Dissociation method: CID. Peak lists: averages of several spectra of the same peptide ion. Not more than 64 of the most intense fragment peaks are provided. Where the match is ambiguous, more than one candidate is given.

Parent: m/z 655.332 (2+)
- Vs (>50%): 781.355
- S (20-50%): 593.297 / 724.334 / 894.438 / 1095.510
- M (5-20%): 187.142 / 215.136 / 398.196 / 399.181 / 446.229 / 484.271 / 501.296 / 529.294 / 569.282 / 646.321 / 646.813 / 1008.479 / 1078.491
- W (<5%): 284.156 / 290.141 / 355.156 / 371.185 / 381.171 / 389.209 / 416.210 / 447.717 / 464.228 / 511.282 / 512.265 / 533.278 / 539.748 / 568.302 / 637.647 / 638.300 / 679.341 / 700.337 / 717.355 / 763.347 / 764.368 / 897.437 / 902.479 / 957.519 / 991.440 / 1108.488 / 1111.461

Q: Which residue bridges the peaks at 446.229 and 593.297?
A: Gap: 147.068 | Match: phenylalanine (F) | Residue mass: 147.068

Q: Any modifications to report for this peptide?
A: No modifications to list.

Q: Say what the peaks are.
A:
| m/z | ion |
|---|---|
| 781.355 | y7 |
| 1095.510 | y10 |
| 593.297 | y5 |
| 894.438 | y8 |
| 724.334 | y6 |
| 1008.479 | y9 |
| 446.229 | y4 |
| 529.294 | b5 |
| 646.813 | p-17^2 |
| 215.136 | b2 |
| 646.321 | p-18^2 |
| 398.196 | b4-18 |
| 187.142 | a2 |
| 399.181 | b4-17 |
| 501.296 | a5 |
| 569.282 | b6-17 |
| 1078.491 | y10-17 |
| 568.302 | b6-18 |
| 512.265 | b5-17 |
| 416.210 | b4 |
| 284.156 | b3-18 |
| 717.355 | b7 |
| 511.282 | b5-18 |
| 539.748 | y10-17^2 |
| 389.209 | y3 |
| 290.141 | y2 |
| 763.347 | y7-18 |

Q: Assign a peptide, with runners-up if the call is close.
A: TLSNLGMFGVDR
Match confidence: firm, 99%